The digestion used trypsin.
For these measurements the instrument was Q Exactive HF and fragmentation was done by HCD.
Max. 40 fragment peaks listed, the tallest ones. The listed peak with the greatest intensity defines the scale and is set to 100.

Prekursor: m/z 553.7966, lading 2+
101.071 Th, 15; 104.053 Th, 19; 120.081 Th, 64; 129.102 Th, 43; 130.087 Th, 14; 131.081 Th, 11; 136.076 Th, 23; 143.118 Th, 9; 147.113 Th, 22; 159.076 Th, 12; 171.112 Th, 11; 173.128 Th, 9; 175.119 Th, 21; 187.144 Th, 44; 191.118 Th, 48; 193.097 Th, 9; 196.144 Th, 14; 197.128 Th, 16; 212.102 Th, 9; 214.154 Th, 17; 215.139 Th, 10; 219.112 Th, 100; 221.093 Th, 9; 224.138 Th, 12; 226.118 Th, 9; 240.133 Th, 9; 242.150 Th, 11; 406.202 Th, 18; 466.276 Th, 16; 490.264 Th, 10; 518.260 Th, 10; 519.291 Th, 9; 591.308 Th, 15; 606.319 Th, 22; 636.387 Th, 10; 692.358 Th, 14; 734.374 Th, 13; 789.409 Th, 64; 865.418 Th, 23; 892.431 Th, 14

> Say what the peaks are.
imm(Q) 101.071
imm(F) 120.081
y1-18 129.102
y1-17 130.087
internal AV-28 143.118
y1 147.113
internal AV 171.112
a2 191.118
internal VP 197.128
b2 219.112
y5 490.264
y6 591.308
y7 692.358
y8 789.409

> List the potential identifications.
1. FAVPTTSGAQK - secure

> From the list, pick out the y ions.
y1, y5, y6, y7 and y8.

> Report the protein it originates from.
Solute-binding protein family 3/N-terminal domain-containing protein (PCOR1329_LOCUS68532, A0ABN9WNE2, Prorocentrum cordatum), residues 127 to 137.